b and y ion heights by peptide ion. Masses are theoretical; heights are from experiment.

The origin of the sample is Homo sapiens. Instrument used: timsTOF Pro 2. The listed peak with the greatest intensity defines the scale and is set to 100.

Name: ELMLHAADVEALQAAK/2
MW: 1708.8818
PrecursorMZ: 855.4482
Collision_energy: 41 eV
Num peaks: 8
624.317 10 b5
695.354 75 b6
829.478 96 y8
881.419 100 b8
944.505 45 y9
1086.579 73 y11
1336.722 59 y13
1492.746 49 b14

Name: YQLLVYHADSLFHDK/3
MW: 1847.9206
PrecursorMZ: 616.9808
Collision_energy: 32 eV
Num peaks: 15
292.129 25 b2
405.213 17 b3
546.267 67 y4
616.788 100 y10++
659.351 69 y5
666.323 83 y11++
722.865 93 y12++
779.407 74 y13++
780.429 67 b6
843.436 72 y14++
861.410 61 y7
932.447 60 y8
1069.506 87 y9
1232.569 65 y10
1331.638 19 y11

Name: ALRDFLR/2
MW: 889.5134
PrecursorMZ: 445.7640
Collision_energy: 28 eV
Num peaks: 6
288.203 21 y2
435.271 73 y3
456.257 100 b4
550.298 59 y4
603.325 99 b5
716.409 77 b6

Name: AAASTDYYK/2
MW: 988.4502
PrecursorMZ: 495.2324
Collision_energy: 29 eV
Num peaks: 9
310.176 15 y2
402.198 60 b5
473.239 47 y3
588.266 100 y4
689.314 24 y5
776.346 74 y6
843.352 36 b8
847.383 97 y7
918.420 33 y8

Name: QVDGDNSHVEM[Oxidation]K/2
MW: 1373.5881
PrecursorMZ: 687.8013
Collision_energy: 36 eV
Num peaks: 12
343.161 78 b3
515.210 71 b5
629.253 70 b6
659.318 100 y5
746.350 30 y6
853.344 54 b8
860.393 51 y7
952.412 61 b9
975.420 30 y8
1032.442 20 y9
1081.454 51 b10
1147.468 23 y10

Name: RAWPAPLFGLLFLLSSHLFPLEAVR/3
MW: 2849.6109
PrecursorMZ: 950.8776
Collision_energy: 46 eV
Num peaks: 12
541.311 37 y9++
582.315 64 b5
684.404 74 y6
685.393 74 b12++
831.472 68 y7
841.993 97 b15++
944.556 38 y8
954.038 100 b17++
996.541 49 b9
1168.647 35 y10
1255.679 7 y11
1368.763 68 y12

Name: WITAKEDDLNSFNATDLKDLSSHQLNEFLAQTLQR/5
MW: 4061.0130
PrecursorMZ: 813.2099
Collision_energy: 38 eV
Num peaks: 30
300.171 59 b2
303.178 80 y2
323.188 71 y5++
416.262 96 y3
422.714 53 b7++
472.255 41 b4
480.227 71 b8++
517.309 67 y4
593.791 36 b10++
637.307 46 b11++
645.368 93 y5
716.405 74 y6
729.393 33 b6
730.896 74 y12++
803.381 46 b14++
829.489 76 y7
886.458 45 y15++
911.418 36 b16++
943.000 100 y16++
959.447 56 b8
1032.008 40 b18++
1072.531 41 b9
1105.600 53 y9
1186.574 12 b10
1189.579 28 b21++
1219.643 38 y10
1229.140 64 y21++
1273.606 32 b11
1332.727 33 y11
1460.786 34 y12